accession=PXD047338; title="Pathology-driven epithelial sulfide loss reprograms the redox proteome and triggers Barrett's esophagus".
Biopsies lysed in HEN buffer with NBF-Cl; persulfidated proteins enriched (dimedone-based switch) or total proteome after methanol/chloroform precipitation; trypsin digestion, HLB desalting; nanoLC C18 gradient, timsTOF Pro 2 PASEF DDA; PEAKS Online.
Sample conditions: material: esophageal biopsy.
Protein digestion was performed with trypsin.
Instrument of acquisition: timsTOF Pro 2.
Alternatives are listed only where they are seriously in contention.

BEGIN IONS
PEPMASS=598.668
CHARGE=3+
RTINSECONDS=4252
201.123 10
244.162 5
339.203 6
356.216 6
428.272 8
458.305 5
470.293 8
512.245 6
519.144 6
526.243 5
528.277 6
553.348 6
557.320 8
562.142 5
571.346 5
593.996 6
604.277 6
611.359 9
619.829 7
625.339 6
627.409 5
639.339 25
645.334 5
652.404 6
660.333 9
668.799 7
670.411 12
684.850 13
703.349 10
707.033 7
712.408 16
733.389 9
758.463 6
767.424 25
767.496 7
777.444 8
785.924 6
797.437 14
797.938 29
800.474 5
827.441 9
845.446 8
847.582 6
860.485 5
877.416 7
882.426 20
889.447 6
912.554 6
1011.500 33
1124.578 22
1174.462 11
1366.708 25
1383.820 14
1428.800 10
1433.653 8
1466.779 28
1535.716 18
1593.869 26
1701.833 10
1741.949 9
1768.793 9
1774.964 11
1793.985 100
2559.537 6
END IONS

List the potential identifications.
SLKVELIEDKIDYTK (very strong, 99%)

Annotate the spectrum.
1793.985 p, 1011.500 y8, 1593.869 y13, 639.339 y5, 1366.708 y11, 767.424 y6, 1124.578 y9, 797.437 y13++, 670.411 b6, 201.123 b2, 733.389 y12++, 470.293 int. LKVE, 557.320 b5, 652.404 b6-H2O, 356.216 int. ELI, 526.243 y4

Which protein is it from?
Sterile alpha motif domain-containing protein 9 (SAMD9, Q5K651), residues 137 to 151.

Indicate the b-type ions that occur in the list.
b2, b5 and b6.